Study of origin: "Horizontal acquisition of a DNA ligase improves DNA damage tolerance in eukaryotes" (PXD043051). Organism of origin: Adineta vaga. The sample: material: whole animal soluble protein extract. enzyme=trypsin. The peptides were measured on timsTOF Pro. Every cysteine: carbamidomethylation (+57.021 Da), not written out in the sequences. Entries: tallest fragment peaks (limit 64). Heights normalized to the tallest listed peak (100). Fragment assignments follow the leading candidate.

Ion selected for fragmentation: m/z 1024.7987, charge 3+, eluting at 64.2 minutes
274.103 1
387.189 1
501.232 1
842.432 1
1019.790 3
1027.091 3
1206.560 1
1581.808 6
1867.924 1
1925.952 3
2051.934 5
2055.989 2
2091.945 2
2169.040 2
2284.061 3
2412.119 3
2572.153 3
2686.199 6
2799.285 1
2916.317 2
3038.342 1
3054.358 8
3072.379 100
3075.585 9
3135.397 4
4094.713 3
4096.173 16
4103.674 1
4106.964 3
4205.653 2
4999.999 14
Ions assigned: 1581.808 is y15; 1925.952 is y18 +GWT; 2169.040 is y20 +NE; 2284.061 is y21 +D; 2412.119 is y22 +Q; 1206.560 is y22(2+); 2572.153 is y23 +C; 2686.199 is y24 +N; 2799.285 is y25 +I; 274.103 is b3 +SAD; 387.189 is b4 +I; 501.232 is b5 +N; 3072.379 is precursor
Best candidate: SADINCQDNEGWTPLHAASSCGNLDIVK
Conf.: 0.60
Also possible: SADINCQDNEGWTPLHAASSCGNIDIVK - 0.30